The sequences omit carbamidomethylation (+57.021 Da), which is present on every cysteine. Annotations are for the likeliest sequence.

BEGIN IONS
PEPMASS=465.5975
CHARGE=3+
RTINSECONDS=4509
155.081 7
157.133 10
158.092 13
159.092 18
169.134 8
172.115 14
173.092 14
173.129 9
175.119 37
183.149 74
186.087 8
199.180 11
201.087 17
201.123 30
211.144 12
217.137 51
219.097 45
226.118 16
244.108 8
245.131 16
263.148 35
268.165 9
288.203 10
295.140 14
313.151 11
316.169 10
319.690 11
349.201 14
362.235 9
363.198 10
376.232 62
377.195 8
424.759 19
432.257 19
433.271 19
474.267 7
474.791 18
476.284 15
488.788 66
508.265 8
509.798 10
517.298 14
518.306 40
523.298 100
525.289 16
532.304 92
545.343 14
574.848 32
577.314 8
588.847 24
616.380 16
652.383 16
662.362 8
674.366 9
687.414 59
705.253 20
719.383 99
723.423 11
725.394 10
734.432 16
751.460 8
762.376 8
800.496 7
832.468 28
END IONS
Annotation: b9-18(2+) = 523.30, b9(2+) = 532.30, b8(2+) = 488.79, b6(2+) = 376.23, y2 = 219.10, b4(2+) = 263.15, b10(2+) = 588.85, b7(2+) = 424.76, y2-18 = 201.09, b4 = 525.29, b6-17 = 734.43, int(PQS-18) = 295.14, b5(2+) = 319.69, int(PQS) = 313.15, b6 = 751.46, b4-17 = 508.27
Candidate peptides: {"RRPDLLPQSLAE": "fair", "RRPDLLPQSIAE": "speculative"}
Measured neutral mass: 1393.771 Da

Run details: Species in the dataset: Alteromonas macleodii and Ruegeria pomeroyi DSS-3. Sample conditions: strain: DSS-3; material: cells; medium: glucose + acetate. Proteolysis was carried out with trypsin. MS used: Orbitrap Fusion.